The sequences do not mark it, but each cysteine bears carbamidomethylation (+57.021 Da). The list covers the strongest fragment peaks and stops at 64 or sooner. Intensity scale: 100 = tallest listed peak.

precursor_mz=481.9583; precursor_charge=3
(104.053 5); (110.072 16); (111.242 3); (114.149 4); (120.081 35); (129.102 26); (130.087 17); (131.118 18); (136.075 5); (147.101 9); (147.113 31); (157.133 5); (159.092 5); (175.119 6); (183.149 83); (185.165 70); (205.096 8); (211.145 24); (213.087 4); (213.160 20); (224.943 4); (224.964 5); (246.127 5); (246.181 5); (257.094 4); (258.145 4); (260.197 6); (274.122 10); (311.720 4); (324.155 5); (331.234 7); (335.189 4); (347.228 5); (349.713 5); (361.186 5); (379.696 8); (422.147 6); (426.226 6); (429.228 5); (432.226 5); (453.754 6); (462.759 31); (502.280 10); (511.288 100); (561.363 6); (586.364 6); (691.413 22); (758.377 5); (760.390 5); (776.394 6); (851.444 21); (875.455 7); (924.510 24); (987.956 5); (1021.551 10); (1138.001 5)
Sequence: LVPLPPEHTLTVK
How sure: confident, 99%
Modified residues: none; Monoisotopic mass: 1442.8497 Da; Matched intensity: 62%; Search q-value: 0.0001; Protein's organism: Chlamydomonas reinhardtii; Neutral mass: 1442.853 Da
Peak labels: 110.072 [imm. H], 129.102 [y1-18], 130.087 [y1-17], 147.113 [y1], 183.149 [internal PL-28], 185.165 [a2], 211.145 [internal PL], 213.160 [b2], 246.181 [y2], 324.155 [internal PPE], 347.228 [y3], 349.713 [y6^2], 453.754 [y8-18^2], 462.759 [y8^2], 502.280 [y9-18^2], 511.288 [y9^2], 561.363 [y5], 924.510 [y8]

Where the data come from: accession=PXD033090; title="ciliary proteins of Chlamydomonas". Sample from Chlamydomonas reinhardtii. The study asks how different transition zone proteins control the protein composition of cilia in Chlamydomonas reinhardtii. Cilia were isolated from wild type and three transition zone mutants (tctn1, cep290, nphp4) and profiled by label-free proteomics. Recorded for this sample: strain: 21gr (CC-1690, mt+); genotype: wild type; material: cilia. Enzyme used for proteolysis: trypsin. MS2 spectra: HCD, acquired on Q Exactive HF.